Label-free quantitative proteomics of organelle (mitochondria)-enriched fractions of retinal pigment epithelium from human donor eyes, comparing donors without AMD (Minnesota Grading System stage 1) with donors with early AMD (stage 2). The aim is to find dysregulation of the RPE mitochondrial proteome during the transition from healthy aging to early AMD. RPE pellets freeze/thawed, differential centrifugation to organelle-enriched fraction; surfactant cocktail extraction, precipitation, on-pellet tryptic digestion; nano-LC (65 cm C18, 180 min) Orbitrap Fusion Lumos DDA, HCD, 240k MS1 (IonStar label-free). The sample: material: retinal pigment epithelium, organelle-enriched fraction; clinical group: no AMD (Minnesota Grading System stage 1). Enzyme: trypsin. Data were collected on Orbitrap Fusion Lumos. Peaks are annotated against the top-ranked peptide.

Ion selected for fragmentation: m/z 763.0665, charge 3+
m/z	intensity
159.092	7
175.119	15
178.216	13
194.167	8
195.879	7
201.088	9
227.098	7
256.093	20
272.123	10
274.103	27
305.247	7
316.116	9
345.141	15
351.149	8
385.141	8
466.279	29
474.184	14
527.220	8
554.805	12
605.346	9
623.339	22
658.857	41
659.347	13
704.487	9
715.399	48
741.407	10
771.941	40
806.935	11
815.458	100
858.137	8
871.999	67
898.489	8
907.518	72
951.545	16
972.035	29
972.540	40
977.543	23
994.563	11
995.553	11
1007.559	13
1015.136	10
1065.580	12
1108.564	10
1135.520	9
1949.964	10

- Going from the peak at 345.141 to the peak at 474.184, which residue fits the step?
  For a gap of 129.043, the match is glutamate (E), with residue mass 129.043.

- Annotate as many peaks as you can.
  y1 (175.119) | internal AE (201.088) | b3-H2O (256.093) | internal AEA (272.123) | b3 (274.103) | internal DAE (316.116) | b4 (345.141) | y4 (466.279) | b5 (474.184) | y10^2 (554.805) | y5-NH3 (605.346) | y11^2 (623.339) | y12^2 (658.857) | y13^2 (715.399) | y14^2 (771.941) | y15-NH3^2 (806.935) | y15^2 (815.458) | y16^2 (871.999) | y17^2 (907.518) | y18^2 (972.035) | y18^2 iso1 (972.540) | y9-NH3 (977.543) | y9 (994.563) | y19^2 (1007.559)

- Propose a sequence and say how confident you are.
  #1 ASDAEALSLLAHNPFAGRPPPR (0.99)

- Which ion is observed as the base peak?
  The signal at m/z 815.458 corresponds to y15^2, namely the last 15 residues (SLLAHNPFAGRPPPR), charge 2+.

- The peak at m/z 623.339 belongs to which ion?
  Assignment for m/z 623.339: y11^2, i.e. the last 11 residues (HNPFAGRPPPR), charge 2+.

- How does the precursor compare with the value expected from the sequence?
  Compared with the calculated m/z (763.0696), the error amounts to -4.0 ppm.

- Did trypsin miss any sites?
  There are none.